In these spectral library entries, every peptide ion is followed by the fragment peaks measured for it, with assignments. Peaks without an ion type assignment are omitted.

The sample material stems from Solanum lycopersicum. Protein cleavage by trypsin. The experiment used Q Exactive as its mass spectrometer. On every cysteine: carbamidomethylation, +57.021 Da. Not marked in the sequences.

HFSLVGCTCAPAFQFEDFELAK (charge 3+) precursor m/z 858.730
110.072|16.7 imm. H
120.081|100.0 imm. F
129.102|32.8 y_1-H2O
133.043|49.2 imm. C(cam)
141.102|32.9 internal-AP-CO
147.113|18.6 y_1
169.098|78.0 internal-AP
218.150|34.8 y_2
257.141|9.0 a_2
276.134|17.6 internal-FQ
285.135|38.4 b_2
316.167|18.8 internal-PAF
331.236|39.1 y_3
401.188|13.1 b_7^2
444.223|12.3 internal-PAFQ
460.281|11.2 y_4
485.248|17.7 b_4
584.321|71.0 b_5
607.349|11.4 y_5
641.337|36.6 b_6
664.310|11.3 y_11-NH3^2
721.356|39.0 y_12^2
801.374|33.8 b_7
851.414|40.6 y_7
884.410|12.1 b_8-H2O
998.484|77.7 y_8
1062.449|14.0 b_9
1109.529|66.7 y_9-NH3
1115.491|11.6 b_10-H2O
1126.545|40.5 y_9
1133.486|75.8 b_10
1273.608|41.6 y_10
1344.642|16.0 y_11
1441.702|91.5 y_12
Probability correct: 0.99

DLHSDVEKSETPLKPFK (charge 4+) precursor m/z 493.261
110.071|33.8 imm. H
120.081|14.2 imm. F
129.102|100.0 y_1-H2O
130.086|20.5 y_1-NH3
147.113|21.8 y_1
183.150|12.4 internal-PL-CO
189.087|3.9 internal-SE-CO
196.122|3.2 y_3^2
199.108|10.0 internal-TP
201.123|44.8 a_2
211.144|5.3 internal-PL
217.082|10.8 internal-SE
217.134|15.7 internal-PF-CO
229.119|3.9 b_2
245.128|11.0 internal-PF
251.150|2.9 internal-LH
294.182|13.0 y_2
338.184|3.1 a_3
339.241|3.6 internal-PLK
340.124|4.6 internal-HSD
365.237|5.8 y_6^2
366.178|16.6 b_3
373.223|5.9 y_3-H2O
391.235|49.4 y_3
453.207|3.0 b_4
519.332|11.3 y_4
550.222|4.8 b_5-H2O
568.236|27.1 b_5
612.280|3.6 b_11-H2O^2
667.304|10.5 b_6
729.467|18.2 y_6
796.350|5.7 b_7
Probability correct: 0.99

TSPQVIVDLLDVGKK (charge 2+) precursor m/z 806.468
129.102|36.9 y_1-H2O
130.086|6.1 y_1-NH3
147.113|10.4 y_1
157.098|5.6 internal-VG
189.087|5.9 b_2
226.119|100.0 internal-PQ
325.187|45.7 internal-PQV
332.229|9.8 y_3
431.301|23.7 y_4
438.273|7.6 internal-PQVI
495.262|8.5 b_5-H2O
513.269|9.6 b_5
712.429|41.0 y_13^2
772.497|8.8 y_7
887.523|29.9 y_8
986.592|50.6 y_9
1099.673|66.1 y_10
1198.737|50.5 y_11
1326.801|9.4 y_12
Probability correct: 0.99

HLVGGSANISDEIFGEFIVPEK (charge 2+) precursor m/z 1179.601
110.071|11.9 imm. H
120.081|14.5 imm. F
129.102|3.0 y_1-H2O
130.086|2.2 y_1-NH3
147.113|10.1 y_1
199.108|3.5 internal-PE-CO
223.155|26.7 a_2
227.103|12.0 internal-PE
251.150|40.1 b_2
276.154|6.9 y_2
332.207|18.1 b_3-H2O
334.140|9.8 internal-FGE
350.219|12.7 b_3
355.198|3.5 y_3-H2O
373.208|100.0 y_3
472.274|20.4 y_4
585.363|2.7 y_5
590.787|2.9 b_12^2
591.286|3.1 b_12^2 iso1
647.330|4.7 b_13^2
732.424|4.8 y_6
736.378|8.4 b_8
813.895|3.7 b_16^2
849.453|16.0 b_9
918.490|9.6 y_8
1051.520|4.7 b_11
1065.569|3.4 y_9
1265.650|3.1 a_13
1293.652|22.7 b_13
1307.696|3.3 y_11
1440.730|4.3 b_14
1509.732|8.9 y_13
1626.794|12.7 b_16
1773.836|11.3 b_17
1868.949|3.2 b_18-H2O
1886.940|13.7 b_18
1986.035|14.5 b_19
2008.977|3.5 y_19
2108.045|7.4 y_20
Probability correct: 0.99